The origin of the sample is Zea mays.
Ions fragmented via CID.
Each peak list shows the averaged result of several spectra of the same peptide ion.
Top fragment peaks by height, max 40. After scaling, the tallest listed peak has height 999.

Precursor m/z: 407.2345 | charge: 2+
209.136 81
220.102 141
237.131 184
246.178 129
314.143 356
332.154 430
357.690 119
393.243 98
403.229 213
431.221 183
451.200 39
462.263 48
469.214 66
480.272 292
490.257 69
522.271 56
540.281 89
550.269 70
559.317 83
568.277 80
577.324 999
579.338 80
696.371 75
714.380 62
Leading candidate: VHPSFVK
Match probability: 99%
Modified residues: none
Cleavages seen: 5 of 6
Peaks accounted for: a2 209.136 | b2 237.131 | y2 246.178 | internal PSF-H2O 314.143 | internal PSF 332.154 | y6++ 357.690 | y3 393.243 | internal PSFV 431.221 | y4-H2O 462.263 | internal HPSF 469.214 | y4 480.272 | a5 540.281 | b5-H2O 550.269 | y5-H2O 559.317 | b5 568.277 | y5 577.324 | y6-H2O 696.371 | y6 714.380